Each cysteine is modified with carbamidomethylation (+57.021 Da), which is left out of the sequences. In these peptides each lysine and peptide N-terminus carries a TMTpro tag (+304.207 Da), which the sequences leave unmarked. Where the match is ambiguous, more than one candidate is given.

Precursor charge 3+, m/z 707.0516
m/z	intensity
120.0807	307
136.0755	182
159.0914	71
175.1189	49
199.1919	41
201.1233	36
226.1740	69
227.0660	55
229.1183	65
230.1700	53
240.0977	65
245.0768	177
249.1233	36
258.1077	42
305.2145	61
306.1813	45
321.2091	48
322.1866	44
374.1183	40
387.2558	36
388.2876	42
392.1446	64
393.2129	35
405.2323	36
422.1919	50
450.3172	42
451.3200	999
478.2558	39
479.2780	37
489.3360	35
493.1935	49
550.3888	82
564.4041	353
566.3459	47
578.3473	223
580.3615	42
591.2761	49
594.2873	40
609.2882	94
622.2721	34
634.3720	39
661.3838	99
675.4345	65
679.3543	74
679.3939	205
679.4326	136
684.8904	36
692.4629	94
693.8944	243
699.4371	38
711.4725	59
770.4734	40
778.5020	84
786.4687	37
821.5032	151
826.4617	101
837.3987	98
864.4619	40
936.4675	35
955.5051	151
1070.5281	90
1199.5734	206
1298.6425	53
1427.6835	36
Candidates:
#1 SSVTFEDEVEQIK [firm]
Calculated mass: 2118.1342 Da | Taxon: Mus musculus | Order not shown by the fragments: none
Fragment assignments: 451.32 y1; 564.40 y2; 120.08 Imm-F; 578.35 b3; 1199.57 b8; 679.39 b4; 245.08 internal ED; 955.51 b6; 821.50 y4; 826.46 b5; 661.38 b4-H2O; 692.46 y3; 1070.53 b7; 229.12 internal EV; 675.43 y3-NH3; 240.10 internal EQ-H2O; 392.14 internal FED; 305.21 tag ion; 227.07 internal ED-H2O; 1298.64 b9; 493.19 internal TFED; 258.11 internal EQ; 864.46 y12^2; 374.12 internal EDE; 479.28 b2; 1427.68 b10; 249.12 internal TF; 201.12 internal VT

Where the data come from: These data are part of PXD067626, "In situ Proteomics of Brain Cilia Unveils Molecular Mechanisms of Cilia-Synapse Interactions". Organism of origin: Mus musculus. Conditions of this sample: extract: streptavidin-enriched biotinylated proteins; fraction: fraction 3. Digestion of the proteins employed trypsin. Fragmentation technique: HCD.